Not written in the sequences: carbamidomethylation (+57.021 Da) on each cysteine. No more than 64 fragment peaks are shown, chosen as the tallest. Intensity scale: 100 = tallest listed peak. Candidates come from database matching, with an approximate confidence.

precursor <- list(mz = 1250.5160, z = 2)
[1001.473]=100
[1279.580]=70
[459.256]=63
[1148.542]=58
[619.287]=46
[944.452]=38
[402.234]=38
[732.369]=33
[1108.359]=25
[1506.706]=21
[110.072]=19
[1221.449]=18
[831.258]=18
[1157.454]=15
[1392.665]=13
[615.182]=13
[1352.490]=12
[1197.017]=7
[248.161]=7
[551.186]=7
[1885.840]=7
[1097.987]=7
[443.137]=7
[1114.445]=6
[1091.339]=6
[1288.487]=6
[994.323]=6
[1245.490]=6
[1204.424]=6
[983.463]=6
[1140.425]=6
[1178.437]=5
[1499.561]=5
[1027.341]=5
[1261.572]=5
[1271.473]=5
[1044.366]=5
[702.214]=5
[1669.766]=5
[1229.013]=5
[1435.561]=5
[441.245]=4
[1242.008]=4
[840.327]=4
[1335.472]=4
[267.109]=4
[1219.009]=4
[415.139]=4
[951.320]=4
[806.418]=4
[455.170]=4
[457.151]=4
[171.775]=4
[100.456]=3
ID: [+43.0058]-DM[+15.9949]HGDSEYNIMFGPDICGPGTK (prob. 0.80)
Measured neutral mass: 2499.017 Da
Interpreted peaks: Imm-H at 110.072, y2+ at 248.161, y4+ at 402.234, a3+ at 415.139, y5-H2O+ at 441.245, b3+ at 443.137, internal M[+15.9949]HGD at 457.151, y5+ at 459.256, b5-CH4SO+ at 551.186, b5+ at 615.182, y6+ at 619.287, b6+ at 702.214, y7+ at 732.369, b7+ at 831.258, y9+ at 944.452, y10-H2O+ at 983.463, b8+ at 994.323, y10+ at 1001.473, b9-CH4SO+ at 1044.366, b9-NH3+ at 1091.339, y20++ at 1097.987, b9+ at 1108.359, y11+ at 1148.542, b10-CH4SO+ at 1157.454, b10-NH3+ at 1204.424, b10+ at 1221.449, parent-NH3++ at 1242.008, y12-H2O+ at 1261.572, y12+ at 1279.580, b11-CH4SO+ at 1288.487, b11-NH3+ at 1335.472, b11+ at 1352.490, y13+ at 1392.665, b12-CH4SO+ at 1435.561, b12+ at 1499.561, y14+ at 1506.706, y15+ at 1669.766, y17+ at 1885.840

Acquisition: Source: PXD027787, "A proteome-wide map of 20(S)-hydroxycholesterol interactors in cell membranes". Sample organism: Mus musculus. Experimental condition: strain: NIH3T3; material: cell lysate; extract: biotinylated 20(S)-hydroxycholesterol probe pulldown. Digest: trypsin. Precursor fragmentation: HCD.